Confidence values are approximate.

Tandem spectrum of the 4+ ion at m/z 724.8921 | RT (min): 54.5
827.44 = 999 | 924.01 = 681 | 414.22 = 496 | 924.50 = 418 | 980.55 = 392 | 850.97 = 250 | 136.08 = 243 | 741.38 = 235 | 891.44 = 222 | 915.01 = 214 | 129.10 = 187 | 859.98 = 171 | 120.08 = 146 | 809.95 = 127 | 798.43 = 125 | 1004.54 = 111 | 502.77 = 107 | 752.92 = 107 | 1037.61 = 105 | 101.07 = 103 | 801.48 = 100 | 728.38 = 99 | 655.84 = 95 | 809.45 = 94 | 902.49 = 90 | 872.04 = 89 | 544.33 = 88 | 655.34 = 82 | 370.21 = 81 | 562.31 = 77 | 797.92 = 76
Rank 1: MRTPIEYLANLLTAGDTETVADVFKK
Conf.: weak
Annotated peaks:
120.08 imm F
129.10 y1-H2O+
136.08 imm Y
502.77 b8++
655.34 y12++
655.84 y12++ isotope
728.38 b6+
741.38 y14++
797.92 y15++
891.44 b7+
902.49 y17-H2O++
1004.54 b8+

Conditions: Source organism: Acididesulfobacillus acetoxydans. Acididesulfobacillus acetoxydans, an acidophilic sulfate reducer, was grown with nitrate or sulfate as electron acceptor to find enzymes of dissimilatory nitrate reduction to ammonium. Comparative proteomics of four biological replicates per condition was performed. Recorded for this sample: strain: DSM 29876; material: cells; medium: anoxic basal medium with glycerol and yeast extract; time: mid-exponential phase; treatment: nitrate as electron acceptor (20 mM nitrate). The sample was digested using trypsin. Tandem mass spectra were obtained on Orbitrap Exploris 480 by means of HCD fragmentation.